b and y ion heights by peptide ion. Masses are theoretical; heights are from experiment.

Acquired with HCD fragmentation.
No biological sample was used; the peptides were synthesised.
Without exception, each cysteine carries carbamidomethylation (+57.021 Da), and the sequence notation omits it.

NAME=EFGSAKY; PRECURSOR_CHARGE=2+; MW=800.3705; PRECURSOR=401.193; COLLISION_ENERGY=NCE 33
mz, Abund, Annotation
182.08, 31, y1
234.63, 19, y4 2+
263.14, 2, y5 2+
277.12, 4, b2
310.18, 100, y2
336.67, 5, y6 2+
381.21, 52, y3
468.25, 25, y4
525.27, 98, y5
672.34, 4, y6
$$$$

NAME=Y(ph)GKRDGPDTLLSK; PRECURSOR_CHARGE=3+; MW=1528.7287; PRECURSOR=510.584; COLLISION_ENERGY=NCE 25
mz, Abund, Annotation
147.11, 67, y1
234.14, 75, y2
293.13, 6, b4 2+
347.23, 9, y3
350.64, 90, b5 2+
379.16, 23, b6 2+
387.22, 27, y7 2+
415.73, 17, y8 2+
485.19, 96, b8 2+
535.72, 28, b9 2+
551.30, 22, y10 2+
561.36, 38, y5
592.26, 100, b10 2+
643.86, 17, y12 2+
648.80, 88, b11 2+
676.39, 16, y6
692.32, 70, b12 2+
700.28, 19, b5
757.30, 7, b6
773.44, 7, y7
830.46, 40, y8
$$$$

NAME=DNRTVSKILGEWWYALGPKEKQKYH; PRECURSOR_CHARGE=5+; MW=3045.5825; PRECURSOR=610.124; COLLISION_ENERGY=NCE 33
mz, Abund, Annotation
156.08, 100, y1
319.14, 27, y2
352.20, 1, y5 2+
353.20, 1, y8 3+
372.20, 4, y9 3+
386.18, 5, b3
401.21, 2, b7 2+
409.90, 7, y10 3+
433.58, 6, y11 3+
447.24, 7, y3
457.76, 11, b8 2+
467.25, 1, b12 3+
480.77, 4, y7 2+
487.23, 5, b4
487.93, 8, y12 3+
514.30, 7, b9 2+
529.29, 22, y8 2+
542.81, 3, b10 2+
557.80, 55, y9 2+
575.29, 3, y4
586.29, 21, b5
607.33, 17, b11 2+
614.35, 54, y10 2+
649.86, 78, y11 2+
673.33, 13, b6
700.37, 26, b12 2+
703.39, 4, y5
731.40, 59, y12 2+
793.41, 11, b13 2+
801.42, 9, b7
824.44, 9, y13 2+
832.43, 3, y6
874.94, 2, b14 2+
910.46, 1, b15 2+
914.51, 4, b8
917.48, 2, y14 2+
960.53, 2, y7
1010.51, 2, y16 2+
1027.59, 2, b9
1057.58, 2, y8
1114.60, 3, y9
1213.65, 1, b11
$$$$

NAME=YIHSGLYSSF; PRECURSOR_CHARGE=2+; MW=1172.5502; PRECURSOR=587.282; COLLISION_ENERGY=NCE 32
mz, Abund, Annotation
166.09, 100, y1
253.12, 52, y2
340.15, 4, y3
414.21, 25, b3
501.25, 10, b4
558.27, 28, b5
671.35, 50, b6
834.41, 24, b7
921.45, 14, b8
1008.48, 6, b9
$$$$

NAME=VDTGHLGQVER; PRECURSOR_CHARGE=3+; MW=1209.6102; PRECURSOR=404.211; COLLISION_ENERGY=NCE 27
mz, Abund, Annotation
175.12, 10, y1
215.10, 13, b2
304.16, 4, y2
403.23, 6, y3
419.73, 38, y7 2+
448.24, 18, y8 2+
498.76, 48, y9 2+
510.23, 2, b5
531.29, 6, y4
556.28, 100, y10 2+
588.31, 61, y5
701.39, 46, y6
808.39, 2, b8
838.45, 3, y7
895.47, 4, y8
$$$$

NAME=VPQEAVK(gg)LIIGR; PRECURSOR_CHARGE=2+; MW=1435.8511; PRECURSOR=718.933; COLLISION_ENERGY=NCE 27
mz, Abund, Annotation
175.12, 2, y1
197.13, 5, b2
232.14, 13, y2
325.19, 3, b3
345.22, 9, y3
454.23, 7, b4
458.31, 6, y4
525.27, 8, b5
571.39, 9, y5
620.87, 6, y10 2+
624.34, 6, b6
669.40, 100, y11 2+
813.53, 15, y6
866.47, 4, b7
912.60, 11, y7
979.56, 3, b8
983.64, 15, y8
1092.64, 5, b9
1112.68, 15, y9
1205.73, 6, b10
1240.74, 14, y10
1262.75, 1, b11
1337.79, 1, y11
$$$$

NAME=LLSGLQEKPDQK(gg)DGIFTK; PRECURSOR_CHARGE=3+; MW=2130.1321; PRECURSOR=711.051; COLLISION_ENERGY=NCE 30
mz, Abund, Annotation
147.11, 4, y1
227.18, 19, b2
248.16, 7, y2
314.21, 2, b3
371.23, 3, b4
395.23, 8, y3
508.31, 1, y4
565.33, 10, y5
631.82, 6, y10 2+
680.36, 5, y6
695.87, 8, y11 2+
760.39, 9, y12 2+
824.42, 11, y13 2+
880.96, 8, y14 2+
909.47, 18, y15 2+
922.50, 3, y7
952.99, 100, y16 2+
1009.53, 10, y17 2+
1050.56, 3, y8
1262.64, 17, y10
1390.73, 3, y11
$$$$

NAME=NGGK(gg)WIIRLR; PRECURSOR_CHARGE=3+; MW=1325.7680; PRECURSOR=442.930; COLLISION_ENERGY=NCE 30
mz, Abund, Annotation
172.07, 5, b2
175.12, 6, y1
222.66, 1, y3 2+
279.20, 4, y4 2+
288.20, 2, y2
335.74, 9, y5 2+
428.78, 55, y6 2+
549.85, 27, y7 2+
578.36, 37, y8 2+
606.87, 100, y9 2+
$$$$

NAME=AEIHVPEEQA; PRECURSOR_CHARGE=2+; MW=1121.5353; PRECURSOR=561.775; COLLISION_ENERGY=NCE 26
mz, Abund, Annotation
201.09, 45, b2
218.11, 16, y2
314.17, 1, b3
324.18, 1, b6 2+
347.16, 3, y3
388.70, 9, b7 2+
451.23, 24, b4
453.22, 43, b8 2+
461.74, 24, y8 2+
517.25, 20, b9 2+
550.30, 100, b5
573.25, 15, y5
647.35, 6, b6
672.32, 2, y6
776.39, 48, b7
809.38, 2, y7
905.44, 63, b8
922.46, 8, y8
1033.49, 5, b9
$$$$

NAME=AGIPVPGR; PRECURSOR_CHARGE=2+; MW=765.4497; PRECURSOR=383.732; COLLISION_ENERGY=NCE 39
mz, Abund, Annotation
129.07, 4, b2
175.12, 30, y1
232.14, 3, y2
263.16, 1, y5 2+
329.19, 100, y3
428.26, 11, y4
525.31, 63, y5
$$$$

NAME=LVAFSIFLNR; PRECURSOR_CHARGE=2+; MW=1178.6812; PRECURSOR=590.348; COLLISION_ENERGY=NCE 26
mz, Abund, Annotation
175.12, 3, y1
213.16, 85, b2
284.20, 39, b3
289.16, 8, y2
402.25, 10, y3
431.27, 6, b4
448.75, 3, y7 2+
484.27, 4, y8 2+
518.30, 4, b5
533.81, 4, y9 2+
549.31, 32, y4
631.38, 2, b6
662.40, 19, y5
749.43, 50, y6
896.50, 35, y7
967.54, 100, y8
1066.60, 4, y9
$$$$

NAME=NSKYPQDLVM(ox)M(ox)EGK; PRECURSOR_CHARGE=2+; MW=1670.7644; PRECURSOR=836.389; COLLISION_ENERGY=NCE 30
mz, Abund, Annotation
147.11, 7, y1
202.08, 8, b2
204.13, 13, y2
330.18, 31, b3
480.21, 6, y4
493.24, 91, b4
590.27, 10, y10 2+
627.25, 14, y5
671.80, 7, y11 2+
726.32, 10, y6
735.85, 12, y12 2+
833.38, 5, b7
839.40, 9, y7
954.43, 5, y8
1045.53, 6, b9
1082.49, 5, y9
1179.54, 100, y10
1342.60, 24, y11
$$$$

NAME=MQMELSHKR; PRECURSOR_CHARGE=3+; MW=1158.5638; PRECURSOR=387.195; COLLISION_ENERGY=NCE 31
mz, Abund, Annotation
175.12, 54, y1
220.64, 16, y3 2+
260.11, 18, b2
264.16, 16, y4 2+
303.21, 30, y2
320.70, 25, y5 2+
385.22, 14, y6 2+
440.27, 39, y3
450.74, 26, y7 2+
514.77, 3, y8 2+
527.30, 100, y4
640.39, 72, y5
769.43, 62, y6
900.47, 7, y7
$$$$